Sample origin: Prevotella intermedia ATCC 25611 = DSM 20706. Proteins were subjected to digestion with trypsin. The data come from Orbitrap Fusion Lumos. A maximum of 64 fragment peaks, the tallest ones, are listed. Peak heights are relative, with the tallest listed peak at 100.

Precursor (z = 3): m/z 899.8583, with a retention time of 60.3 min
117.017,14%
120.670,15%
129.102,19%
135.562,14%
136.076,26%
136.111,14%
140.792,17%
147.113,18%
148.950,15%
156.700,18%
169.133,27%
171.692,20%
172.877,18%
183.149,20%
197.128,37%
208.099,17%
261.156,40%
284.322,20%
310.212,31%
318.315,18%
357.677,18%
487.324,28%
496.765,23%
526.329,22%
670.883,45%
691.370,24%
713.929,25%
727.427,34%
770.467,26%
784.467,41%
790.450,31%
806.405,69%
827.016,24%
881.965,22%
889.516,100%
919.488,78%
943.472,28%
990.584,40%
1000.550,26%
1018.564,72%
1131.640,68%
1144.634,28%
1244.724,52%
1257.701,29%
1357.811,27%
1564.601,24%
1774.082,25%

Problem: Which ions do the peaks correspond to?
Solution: [(147.113, "y1 +K"), (261.156, "y2 +N"), (487.324, "y4 +LL"), (889.516, "y8"), (1018.564, "y9 +E"), (1131.640, "y10 +I"), (1244.724, "y11 +I"), (1357.811, "y12 +I"), (691.370, "b6"), (790.450, "b7 +V"), (919.488, "b8 +E"), (1144.634, "b10 +PK"), (670.883, "b12++ +PV"), (727.427, "b13++ +I"), (129.102, "y1-H2O"), (1000.550, "y9-H2O"), (183.149, "a2"), (169.133, "internal PV-CO"), (197.128, "internal PV"), (310.212, "internal PVI")]

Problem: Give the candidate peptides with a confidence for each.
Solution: {"LPETIHVEPKPVIIIEGIMTLLNK": "99%"}